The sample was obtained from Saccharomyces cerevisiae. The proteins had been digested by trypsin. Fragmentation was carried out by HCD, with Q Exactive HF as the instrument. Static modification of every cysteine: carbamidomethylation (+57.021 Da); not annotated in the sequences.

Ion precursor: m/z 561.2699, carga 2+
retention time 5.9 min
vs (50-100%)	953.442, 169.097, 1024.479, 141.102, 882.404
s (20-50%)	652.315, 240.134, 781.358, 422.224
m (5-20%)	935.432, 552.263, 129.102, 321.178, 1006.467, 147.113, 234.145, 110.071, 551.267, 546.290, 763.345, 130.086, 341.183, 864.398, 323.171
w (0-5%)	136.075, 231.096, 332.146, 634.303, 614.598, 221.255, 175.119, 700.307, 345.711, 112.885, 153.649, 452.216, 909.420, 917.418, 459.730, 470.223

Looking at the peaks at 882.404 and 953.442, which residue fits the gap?
The residue mass of alanine (A) is 71.037, which matches the gap of 71.038.

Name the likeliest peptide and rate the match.
PAATETETSSK
Confidence: near certain
Next best: none close

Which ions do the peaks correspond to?
147.11 -> y1 | 234.15 -> y2 | 321.18 -> y3 | 422.22 -> y4 | 551.27 -> y5 | 652.32 -> y6 | 781.36 -> y7 | 882.40 -> y8 | 953.44 -> y9 | 1024.48 -> y10 | 169.10 -> b2 | 240.13 -> b3 | 341.18 -> b4 | 470.22 -> b5 | 129.10 -> y1-H2O | 130.09 -> y1-NH3 | 634.30 -> y6-H2O | 763.35 -> y7-H2O | 864.40 -> y8-H2O | 935.43 -> y9-H2O | 1006.47 -> y10-H2O | 323.17 -> b4-H2O | 452.22 -> b5-H2O | 141.10 -> a2 | 552.26 -> parent-H2O++ | 231.10 -> internal TE | 332.15 -> internal TET

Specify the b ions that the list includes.
b2, b3, b4 and b5.